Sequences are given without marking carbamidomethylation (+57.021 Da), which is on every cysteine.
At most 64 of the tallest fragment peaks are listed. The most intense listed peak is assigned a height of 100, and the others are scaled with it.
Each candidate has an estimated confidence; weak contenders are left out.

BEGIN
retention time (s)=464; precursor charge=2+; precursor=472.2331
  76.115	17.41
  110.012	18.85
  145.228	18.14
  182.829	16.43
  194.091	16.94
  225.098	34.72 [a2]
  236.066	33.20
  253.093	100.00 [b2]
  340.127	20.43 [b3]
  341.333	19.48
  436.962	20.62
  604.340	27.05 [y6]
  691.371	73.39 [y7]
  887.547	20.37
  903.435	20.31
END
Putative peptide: DHSSLGTAR
How sure: very likely, 90%
Formula: C37H62N14O15
Calculated mass: 942.4519 Da
Share of listed intensity explained: 56%
Cleavages seen: 2 of 8
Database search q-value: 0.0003
Neutral mass: 942.452 Da
Residues whose order the peaks leave open: D1-H2, S4-R9

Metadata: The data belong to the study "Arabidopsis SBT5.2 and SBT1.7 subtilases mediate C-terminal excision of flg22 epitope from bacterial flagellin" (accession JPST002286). Sample details: organism: Arabidopsis thaliana; strain: Columbia; material: native 2D gel piece of submerged culture medium; genotype: wild type; medium: B5 liquid medium with 1% sucrose; extract: in-gel Lys-C/trypsin digest. The protease used was trypsin. The measurements used Q Exactive as the mass spectrometer and HCD for fragmentation.